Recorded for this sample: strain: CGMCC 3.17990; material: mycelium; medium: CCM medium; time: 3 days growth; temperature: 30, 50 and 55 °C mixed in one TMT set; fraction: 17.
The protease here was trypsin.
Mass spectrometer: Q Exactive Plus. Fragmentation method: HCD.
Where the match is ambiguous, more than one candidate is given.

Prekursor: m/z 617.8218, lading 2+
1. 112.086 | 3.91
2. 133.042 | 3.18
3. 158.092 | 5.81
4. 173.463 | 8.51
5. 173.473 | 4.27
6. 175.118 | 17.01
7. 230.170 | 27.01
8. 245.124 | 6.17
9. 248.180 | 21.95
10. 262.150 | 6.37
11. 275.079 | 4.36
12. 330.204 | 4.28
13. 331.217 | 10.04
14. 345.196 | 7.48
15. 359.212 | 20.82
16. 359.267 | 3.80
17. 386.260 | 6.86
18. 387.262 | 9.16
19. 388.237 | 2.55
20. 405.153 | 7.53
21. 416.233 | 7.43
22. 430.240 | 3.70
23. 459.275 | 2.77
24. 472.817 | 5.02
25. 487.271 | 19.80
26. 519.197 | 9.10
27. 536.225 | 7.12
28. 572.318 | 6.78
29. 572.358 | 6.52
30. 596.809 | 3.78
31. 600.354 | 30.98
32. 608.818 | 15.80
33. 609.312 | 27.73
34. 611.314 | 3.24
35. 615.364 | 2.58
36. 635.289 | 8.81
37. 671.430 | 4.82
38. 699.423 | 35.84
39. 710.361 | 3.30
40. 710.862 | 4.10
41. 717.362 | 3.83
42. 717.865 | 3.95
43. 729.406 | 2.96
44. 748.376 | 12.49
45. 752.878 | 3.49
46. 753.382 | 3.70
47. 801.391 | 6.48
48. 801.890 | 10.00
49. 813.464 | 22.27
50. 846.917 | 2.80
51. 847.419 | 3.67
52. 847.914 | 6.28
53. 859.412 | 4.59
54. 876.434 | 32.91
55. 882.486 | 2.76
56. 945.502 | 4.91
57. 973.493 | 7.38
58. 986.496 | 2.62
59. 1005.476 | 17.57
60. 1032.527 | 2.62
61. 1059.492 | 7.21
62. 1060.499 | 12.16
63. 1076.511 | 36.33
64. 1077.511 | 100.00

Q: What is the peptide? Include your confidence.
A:
#1 [TMT6plex]-EQLVNC[Carbamidomethyl]SR (0.99)

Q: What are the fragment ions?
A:
m/z 112.09: R-17 immonium
m/z 133.04: C(cam) immonium
m/z 158.09: y(1)-17
m/z 175.12: y(1)
m/z 230.17: tag ion
m/z 245.12: y(2)-17
m/z 262.15: y(2)
m/z 275.08: int. NC[Carbamidomethyl]
m/z 331.22: a(1)
m/z 359.21: b(1)
m/z 405.15: y(3)-17
m/z 459.28: a(2)
m/z 487.27: b(2)
m/z 519.20: y(4)-17
m/z 536.23: y(4)
m/z 572.36: a(3)
m/z 600.35: b(3)
m/z 608.82: parent-18^2+
m/z 609.31: parent-17^2+
m/z 635.29: y(5)
m/z 671.43: a(4)
m/z 699.42: b(4)
m/z 748.38: y(6)
m/z 813.46: b(5)
m/z 859.41: y(7)-17
m/z 876.43: y(7)
m/z 945.50: a(6)
m/z 973.49: b(6)

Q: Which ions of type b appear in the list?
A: b1, b2, b3, b4, b5 and b6.